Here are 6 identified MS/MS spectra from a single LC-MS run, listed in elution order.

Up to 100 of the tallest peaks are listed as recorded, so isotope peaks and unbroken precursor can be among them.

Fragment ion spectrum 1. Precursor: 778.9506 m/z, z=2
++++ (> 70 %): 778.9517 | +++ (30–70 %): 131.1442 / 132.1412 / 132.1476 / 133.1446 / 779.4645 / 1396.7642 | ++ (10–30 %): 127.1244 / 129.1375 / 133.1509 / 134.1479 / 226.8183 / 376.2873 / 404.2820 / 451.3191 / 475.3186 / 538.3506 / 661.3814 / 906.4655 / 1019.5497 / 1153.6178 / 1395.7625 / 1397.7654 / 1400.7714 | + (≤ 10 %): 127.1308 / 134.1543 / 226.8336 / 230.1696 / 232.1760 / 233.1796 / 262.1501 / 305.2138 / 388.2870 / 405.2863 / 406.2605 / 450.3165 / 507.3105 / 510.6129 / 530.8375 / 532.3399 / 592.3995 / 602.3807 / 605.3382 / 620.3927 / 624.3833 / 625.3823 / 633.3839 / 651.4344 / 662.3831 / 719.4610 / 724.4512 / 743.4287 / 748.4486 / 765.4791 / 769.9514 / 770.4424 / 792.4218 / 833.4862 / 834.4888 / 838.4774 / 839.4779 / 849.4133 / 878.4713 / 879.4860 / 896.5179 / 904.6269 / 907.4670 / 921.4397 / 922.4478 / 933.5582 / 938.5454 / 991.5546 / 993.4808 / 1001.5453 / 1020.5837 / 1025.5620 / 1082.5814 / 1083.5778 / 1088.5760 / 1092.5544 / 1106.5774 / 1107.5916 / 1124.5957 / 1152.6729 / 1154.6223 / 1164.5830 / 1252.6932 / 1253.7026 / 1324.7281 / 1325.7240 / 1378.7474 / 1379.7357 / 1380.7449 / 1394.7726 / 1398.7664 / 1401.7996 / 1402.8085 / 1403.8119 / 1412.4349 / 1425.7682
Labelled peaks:
- 451.3191: y1
- 538.3506: y2
- 651.4344: y3
- 765.4791: y4
- 896.5179: y5
- 1025.5620: y6
- 1082.5814: y7
- 1153.6178: y8
- 404.2820: b1
- 475.3186: b2
- 532.3399: b3
- 661.3814: b4
- 792.4218: b5
- 906.4655: b6
- 1019.5497: b7
- 1106.5774: b8
- 748.4486: y4-NH3
- 879.4860: y5-NH3
- 1001.5453: b7-H2O
- 1088.5760: b8-H2O
- 376.2873: a1
- 633.3839: a4
- 878.4713: a6
- 991.5546: a7
- 769.9514: parent-H2O++
- 770.4424: parent-NH3++
- 778.9517: parent++
- 305.2138: cleaved tag
- 127.1244: reporter
- 127.1308: reporter
- 129.1375: reporter
- 131.1442: reporter
- 132.1412: reporter
- 132.1476: reporter
- 133.1446: reporter
- 133.1509: reporter
- 134.1479: reporter
- 134.1543: reporter
- 405.2863: b1 isotope
- 662.3831: b4 isotope
- 907.4670: b6 isotope
- 1083.5778: y7 isotope
- 1154.6223: y8 isotope
Sequences that fit:
  [+304.2071]-VAGEMNLSK[+304.2071] (confidence 99%)

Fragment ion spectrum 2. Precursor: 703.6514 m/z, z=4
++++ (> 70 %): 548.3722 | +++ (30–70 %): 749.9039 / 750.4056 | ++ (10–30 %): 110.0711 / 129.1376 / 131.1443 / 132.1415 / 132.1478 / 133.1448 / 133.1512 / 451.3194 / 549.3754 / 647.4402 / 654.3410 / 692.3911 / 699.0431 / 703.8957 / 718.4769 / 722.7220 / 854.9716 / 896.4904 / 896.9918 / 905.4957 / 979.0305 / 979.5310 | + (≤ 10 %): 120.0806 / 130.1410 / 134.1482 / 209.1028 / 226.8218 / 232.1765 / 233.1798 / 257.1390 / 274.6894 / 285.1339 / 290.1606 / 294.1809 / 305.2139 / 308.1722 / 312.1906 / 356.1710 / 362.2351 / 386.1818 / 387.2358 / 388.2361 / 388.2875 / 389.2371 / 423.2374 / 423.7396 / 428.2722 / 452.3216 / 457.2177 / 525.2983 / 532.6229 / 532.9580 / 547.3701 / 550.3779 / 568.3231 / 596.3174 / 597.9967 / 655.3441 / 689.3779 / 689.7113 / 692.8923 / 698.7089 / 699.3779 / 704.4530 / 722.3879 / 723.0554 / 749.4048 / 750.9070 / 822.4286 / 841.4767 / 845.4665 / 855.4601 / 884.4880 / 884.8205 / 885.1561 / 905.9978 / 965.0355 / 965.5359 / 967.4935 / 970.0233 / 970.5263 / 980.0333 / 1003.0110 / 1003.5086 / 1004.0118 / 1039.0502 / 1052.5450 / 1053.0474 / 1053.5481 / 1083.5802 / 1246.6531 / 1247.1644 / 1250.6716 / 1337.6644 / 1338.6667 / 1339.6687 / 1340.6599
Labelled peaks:
- 451.3194: y1
- 548.3722: y2
- 274.6894: y2++
- 647.4402: y3
- 718.4769: y4
- 428.2722: y5++
- 362.2351: b1
- 525.2983: b2
- 654.3410: b3
- 822.4286: b5
- 692.3911: b7++
- 749.9039: b8++
- 854.9716: b10++
- 905.4957: b11++
- 979.0305: b12++
- 698.7089: b13+++
- 722.3879: b14+++
- 896.4904: b11-H2O++
- 970.0233: b12-H2O++
- 970.5263: b12-NH3++
- 1039.0502: b13-NH3++
- 209.1028: HA internal
- 257.1390: FH-CO internal
- 285.1339: FH internal
- 294.1809: PIT-H2O internal
- 308.1722: HAV internal
- 312.1906: PIT internal
- 356.1710: FHA internal
- 386.1818: TFH internal
- 457.2177: TFHA internal
- 596.3174: PITFH internal
- 845.4665: PAEK[+304.2071]D internal
- 110.0711: imm(H)
- 120.0806: imm(F)
- 305.2139: cleaved tag
- 129.1376: reporter
- 130.1410: reporter
- 131.1443: reporter
- 132.1415: reporter
- 132.1478: reporter
- 133.1448: reporter
- 133.1512: reporter
- 134.1482: reporter
- 452.3216: y1 isotope
- 549.3754: y2 isotope
- 550.3779: y2 2nd isotope
- 655.3441: b3 isotope
- 692.8923: b7++ isotope
- 699.0431: b13+++ isotope
- 699.3779: b13+++ 2nd isotope
- 722.7220: b14+++ isotope
- 723.0554: b14+++ 2nd isotope
- 750.4056: b8++ isotope
- 750.9070: b8++ 2nd isotope
- 896.9918: b11-H2O++ isotope
- 905.9978: b11++ isotope
- 979.5310: b12++ isotope
- 980.0333: b12++ 2nd isotope
Sequences that fit:
  [+304.2071]-GYEPAEK[+304.2071]DPITFHAVPK[+304.2071] (confidence 99%)

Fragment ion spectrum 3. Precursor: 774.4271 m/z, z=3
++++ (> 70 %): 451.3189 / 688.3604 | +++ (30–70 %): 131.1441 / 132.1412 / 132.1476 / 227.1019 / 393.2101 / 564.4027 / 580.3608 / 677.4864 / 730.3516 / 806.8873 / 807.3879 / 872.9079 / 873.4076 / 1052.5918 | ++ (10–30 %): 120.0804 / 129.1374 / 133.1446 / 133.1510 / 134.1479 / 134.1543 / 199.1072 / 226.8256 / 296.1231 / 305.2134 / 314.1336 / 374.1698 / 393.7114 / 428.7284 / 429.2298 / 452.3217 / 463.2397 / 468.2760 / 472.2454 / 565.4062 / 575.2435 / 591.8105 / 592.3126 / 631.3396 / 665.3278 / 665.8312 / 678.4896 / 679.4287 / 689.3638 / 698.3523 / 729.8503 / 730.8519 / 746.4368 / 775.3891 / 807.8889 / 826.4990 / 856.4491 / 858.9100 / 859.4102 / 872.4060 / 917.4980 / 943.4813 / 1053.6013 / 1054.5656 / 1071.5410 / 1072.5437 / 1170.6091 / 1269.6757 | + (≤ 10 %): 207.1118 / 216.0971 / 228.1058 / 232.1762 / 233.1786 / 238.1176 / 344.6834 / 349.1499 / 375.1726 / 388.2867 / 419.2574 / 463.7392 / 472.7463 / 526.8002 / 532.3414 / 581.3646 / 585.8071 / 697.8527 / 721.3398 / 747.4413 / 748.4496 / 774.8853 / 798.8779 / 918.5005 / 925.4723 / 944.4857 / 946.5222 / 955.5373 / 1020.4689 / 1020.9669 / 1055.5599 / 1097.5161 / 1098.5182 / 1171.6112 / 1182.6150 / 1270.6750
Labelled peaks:
- 451.3189: y1
- 580.3608: y2
- 679.4287: y3
- 826.4990: y4
- 955.5373: y5
- 1052.5918: y6
- 526.8002: y6++
- 468.2760: b1
- 631.3396: b2
- 688.3604: b3
- 856.4491: b5
- 943.4813: b6
- 1071.5410: b7
- 1170.6091: b8
- 1269.6757: b9
- 925.4723: b6-H2O
- 374.1698: PEF internal
- 120.0804: imm(F)
- 305.2134: cleaved tag
- 129.1374: reporter
- 131.1441: reporter
- 132.1412: reporter
- 132.1476: reporter
- 133.1446: reporter
- 133.1510: reporter
- 134.1479: reporter
- 134.1543: reporter
- 375.1726: PEF internal isotope
- 452.3217: y1 isotope
- 581.3646: y2 isotope
- 689.3638: b3 isotope
- 944.4857: b6 isotope
- 1053.6013: y6 isotope
- 1072.5437: b7 isotope
- 1171.6112: b8 isotope
- 1270.6750: b9 isotope
Sequences that fit:
  [+304.2071]-YYGPASQVVPEFVEK[+304.2071] (confidence 99%)

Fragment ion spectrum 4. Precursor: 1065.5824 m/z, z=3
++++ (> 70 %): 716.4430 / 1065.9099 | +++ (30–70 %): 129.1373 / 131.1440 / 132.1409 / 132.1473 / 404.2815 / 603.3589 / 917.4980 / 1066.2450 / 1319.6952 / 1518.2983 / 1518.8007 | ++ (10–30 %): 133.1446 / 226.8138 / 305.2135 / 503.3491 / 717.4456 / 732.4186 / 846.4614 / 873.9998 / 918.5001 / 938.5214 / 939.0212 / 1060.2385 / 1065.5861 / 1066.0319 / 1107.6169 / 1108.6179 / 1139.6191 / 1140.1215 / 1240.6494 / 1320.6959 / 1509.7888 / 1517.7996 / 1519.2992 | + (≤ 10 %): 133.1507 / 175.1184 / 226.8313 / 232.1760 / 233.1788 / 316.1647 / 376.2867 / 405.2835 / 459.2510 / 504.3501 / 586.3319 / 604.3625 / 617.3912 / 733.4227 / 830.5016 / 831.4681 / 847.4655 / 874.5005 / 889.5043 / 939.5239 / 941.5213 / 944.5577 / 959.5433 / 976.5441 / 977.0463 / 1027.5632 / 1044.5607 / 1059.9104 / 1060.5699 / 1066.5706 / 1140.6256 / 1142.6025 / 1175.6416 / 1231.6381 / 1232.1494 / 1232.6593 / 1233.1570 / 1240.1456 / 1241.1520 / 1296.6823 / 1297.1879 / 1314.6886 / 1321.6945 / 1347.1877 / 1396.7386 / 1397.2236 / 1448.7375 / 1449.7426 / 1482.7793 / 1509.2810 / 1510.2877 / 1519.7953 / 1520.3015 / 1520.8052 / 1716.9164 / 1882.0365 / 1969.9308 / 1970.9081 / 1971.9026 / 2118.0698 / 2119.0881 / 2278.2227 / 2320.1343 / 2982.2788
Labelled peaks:
- 175.1184: y1
- 603.3589: y5
- 716.4430: y6
- 831.4681: y7
- 944.5577: y8
- 1107.6169: y9
- 1319.6952: y11
- 1448.7375: y12
- 976.5441: y14++
- 2278.2227: y17
- 1139.6191: y17++
- 1232.1494: y19++
- 404.2815: b1
- 503.3491: b2
- 617.3912: b3
- 732.4186: b4
- 846.4614: b5
- 917.4980: b6
- 1142.6025: b8
- 1314.6886: b10
- 873.9998: b11++
- 938.5214: b12++
- 1044.5607: b14++
- 1240.1456: b17++
- 1296.6823: b18++
- 586.3319: y5-NH3
- 1231.6381: b17-NH3++
- 376.2867: a1
- 889.5043: a6
- 1059.9104: parent-NH3+++
- 316.1647: PAF internal
- 830.5016: PQTAK[+304.2071] internal
- 959.5433: PQTAK[+304.2071]E internal
- 305.2135: cleaved tag
- 129.1373: reporter
- 131.1440: reporter
- 132.1409: reporter
- 132.1473: reporter
- 133.1446: reporter
- 133.1507: reporter
- 405.2835: b1 isotope
- 504.3501: b2 isotope
- 604.3625: y5 isotope
- 717.4456: y6 isotope
- 733.4227: b4 isotope
- 847.4655: b5 isotope
- 874.5005: b11++ isotope
- 918.5001: b6 isotope
- 939.0212: b12++ isotope
- 939.5239: b12++ 2nd isotope
- 977.0463: y14++ isotope
- 1060.2385: parent-NH3+++ isotope
- 1060.5699: parent-NH3+++ 2nd isotope
- 1108.6179: y9 isotope
- 1140.1215: y17++ isotope
- 1140.6256: y17++ 2nd isotope
- 1232.6593: y19++ isotope
- 1233.1570: y19++ 2nd isotope
- 1240.6494: b17++ isotope
- 1241.1520: b17++ 2nd isotope
- 1297.1879: b18++ isotope
- 1320.6959: y11 isotope
- 1321.6945: y11 2nd isotope
- 1449.7426: y12 isotope
Sequences that fit:
  [+304.2071]-VVNDNAPQTAK[+304.2071]EPDYLDIPAFLR (confidence 99%)

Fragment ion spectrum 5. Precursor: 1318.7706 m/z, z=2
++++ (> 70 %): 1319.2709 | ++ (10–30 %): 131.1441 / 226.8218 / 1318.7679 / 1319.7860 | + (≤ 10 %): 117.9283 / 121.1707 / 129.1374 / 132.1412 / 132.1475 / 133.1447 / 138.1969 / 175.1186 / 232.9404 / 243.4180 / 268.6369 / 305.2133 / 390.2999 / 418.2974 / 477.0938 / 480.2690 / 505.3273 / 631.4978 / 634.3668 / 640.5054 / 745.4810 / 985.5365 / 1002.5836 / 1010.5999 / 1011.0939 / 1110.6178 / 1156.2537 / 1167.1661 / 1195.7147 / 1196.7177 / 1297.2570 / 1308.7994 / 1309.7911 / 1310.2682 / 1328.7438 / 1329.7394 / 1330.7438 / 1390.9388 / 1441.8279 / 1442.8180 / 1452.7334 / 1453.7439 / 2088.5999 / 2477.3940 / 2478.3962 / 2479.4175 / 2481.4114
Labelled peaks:
- 175.1186: y1
- 1328.7438: y12
- 1441.8279: y13
- 418.2974: b1
- 505.3273: b2
- 634.3668: b3
- 1195.7147: b5
- 1308.7994: b6
- 1010.5999: b13++
- 390.2999: a1
- 1310.2682: parent-NH3++
- 1318.7679: parent++
- 305.2133: cleaved tag
- 129.1374: reporter
- 131.1441: reporter
- 132.1412: reporter
- 132.1475: reporter
- 133.1447: reporter
- 1011.0939: b13++ isotope
- 1196.7177: b5 isotope
- 1329.7394: y12 isotope
- 1330.7438: y12 2nd isotope
Sequences that fit:
  [+304.2071]-LSEK[+304.2071]ELPLTESLALTIDR (confidence 90%)

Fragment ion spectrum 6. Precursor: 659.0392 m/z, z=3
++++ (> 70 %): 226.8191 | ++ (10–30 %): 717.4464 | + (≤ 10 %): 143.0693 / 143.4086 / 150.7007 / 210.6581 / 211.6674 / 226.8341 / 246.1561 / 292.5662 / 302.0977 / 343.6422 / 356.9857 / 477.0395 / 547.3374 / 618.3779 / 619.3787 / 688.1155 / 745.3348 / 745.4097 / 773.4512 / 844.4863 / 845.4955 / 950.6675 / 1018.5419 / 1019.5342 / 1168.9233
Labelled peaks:
- 246.1561: y2
- 773.4512: y7
- 844.4863: y8
- 547.3374: b2
- 618.3779: b3
- 717.4464: b4
- 1018.5419: b7
- 302.0977: ADD internal
- 619.3787: b3 isotope
- 845.4955: y8 isotope
Sequences that fit:
  [+304.2071]-IEAVADDLASLVLDAR (confidence 90%)

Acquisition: Proteins were subjected to digestion with trypsin. The instrument in this experiment was Orbitrap Fusion Lumos.